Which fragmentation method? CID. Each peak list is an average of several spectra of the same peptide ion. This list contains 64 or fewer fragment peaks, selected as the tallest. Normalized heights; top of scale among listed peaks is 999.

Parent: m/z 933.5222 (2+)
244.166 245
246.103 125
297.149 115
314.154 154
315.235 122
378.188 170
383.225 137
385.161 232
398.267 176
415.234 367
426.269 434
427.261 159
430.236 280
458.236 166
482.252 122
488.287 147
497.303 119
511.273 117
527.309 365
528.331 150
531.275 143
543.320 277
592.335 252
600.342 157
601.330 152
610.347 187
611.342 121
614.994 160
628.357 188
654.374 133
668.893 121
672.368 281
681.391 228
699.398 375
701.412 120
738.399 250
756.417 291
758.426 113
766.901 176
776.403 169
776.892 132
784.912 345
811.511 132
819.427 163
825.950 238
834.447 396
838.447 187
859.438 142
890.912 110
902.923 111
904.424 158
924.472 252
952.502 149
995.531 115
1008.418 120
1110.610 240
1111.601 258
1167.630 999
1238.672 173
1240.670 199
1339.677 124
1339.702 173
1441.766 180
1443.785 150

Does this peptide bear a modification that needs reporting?
The answer is no.

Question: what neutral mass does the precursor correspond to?
1865.030 Da, which is the difference m/z − 1.00728 multiplied by 2.

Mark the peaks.
y2 244.166
a4 398.267
b4 426.269
y3 430.236
b5 527.309
y4 543.320
b6-H2O 610.347
b6-NH3 611.342
b6 628.357
y5 672.368
b7-H2O 681.391
b7 699.398
b8-H2O 738.399
b8 756.417
y14-NH3++ 776.403
y14-NH3++ iso1 776.892
y14++ 784.912
y15-NH3++ 825.950
y15++ 834.447
y8-H2O 995.531
y9 1110.610
y9 iso1 1111.601
y10 1167.630
y11 1238.672
y12 1339.702

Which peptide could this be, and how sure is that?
{"VVVQTTAGPLDIELWPK": "99%"}